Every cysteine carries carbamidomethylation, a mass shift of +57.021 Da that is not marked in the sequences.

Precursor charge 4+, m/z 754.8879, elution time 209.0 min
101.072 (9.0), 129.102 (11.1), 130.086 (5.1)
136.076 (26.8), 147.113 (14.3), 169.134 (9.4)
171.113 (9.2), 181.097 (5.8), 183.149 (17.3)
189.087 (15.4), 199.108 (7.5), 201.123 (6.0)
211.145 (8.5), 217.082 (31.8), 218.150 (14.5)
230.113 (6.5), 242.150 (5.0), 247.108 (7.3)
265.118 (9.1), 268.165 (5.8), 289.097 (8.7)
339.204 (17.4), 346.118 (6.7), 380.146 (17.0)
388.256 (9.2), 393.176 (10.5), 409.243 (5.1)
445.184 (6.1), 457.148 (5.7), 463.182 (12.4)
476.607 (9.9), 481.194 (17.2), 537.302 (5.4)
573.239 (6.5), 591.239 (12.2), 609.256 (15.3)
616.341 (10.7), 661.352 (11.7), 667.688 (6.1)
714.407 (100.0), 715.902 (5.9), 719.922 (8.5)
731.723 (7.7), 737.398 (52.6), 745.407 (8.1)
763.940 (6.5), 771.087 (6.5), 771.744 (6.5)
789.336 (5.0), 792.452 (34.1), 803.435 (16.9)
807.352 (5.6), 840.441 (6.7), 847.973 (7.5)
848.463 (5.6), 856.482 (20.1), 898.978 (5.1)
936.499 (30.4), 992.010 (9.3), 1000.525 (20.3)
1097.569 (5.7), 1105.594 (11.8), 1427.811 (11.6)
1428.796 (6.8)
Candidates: {"SEYTQPTPIQCQGVPVALSGRDMIGIAK": "near certain"}
Modified residues: only the fixed ones
Molecular formula: C130H214N36O42S2
Theoretical neutral mass: 3015.5158 Da
Mass error: +2.2 ppm
Organism: Homo sapiens
Observed mass: 3015.522 Da
Residues the ladder does not order: S1-E2, P8-I9, P15-V16, A17-I24, G25-I26
Explained peaks: 714.407 y14^2+; 737.398 y21^3+; 792.452 y16^2+; 217.082 b2; 936.499 y18^2+; 136.076 imm. Y; 1000.525 y19^2+; 856.482 y17^2+; 339.204 internal PIQ; 183.149 internal PI-28; 481.194 b4; 380.146 b3; 803.435 y23^3+; 189.087 a2; 609.256 b5; 218.150 y2; 147.113 y1; 463.182 b4-18; 591.239 b5-18; 1105.594 y21^2+; 1427.811 y14; 129.102 y1-18; 616.341 y12^2+; 393.176 internal YTQ; 476.607 y14^3+; 992.010 y19-17^2+; 388.256 y4; 171.113 internal VA; 265.118 internal YT; 101.072 imm. Q; 289.097 internal QC; 211.145 internal PI; 199.108 internal PT; 847.973 y17-17^2+; 247.108 internal YT-18; 346.118 internal CQG; 230.113 internal TQ; 771.087 y22^3+; 763.940 y15^2+; 445.184 internal CQGV; 201.123 y2-17; 268.165 internal PVA; 181.097 internal PT-18; 807.352 b7; 537.302 internal PTPIQ; 130.086 y1-17; 409.243 internal PTPI; 789.336 b7-18; 242.150 internal IQ

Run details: Organism: Homo sapiens. Conditions of this sample: material: colorectal tissue, microdissected cells (FFPE); clinical group: adenoma. Protein cleavage by trypsin. Fragmented by HCD.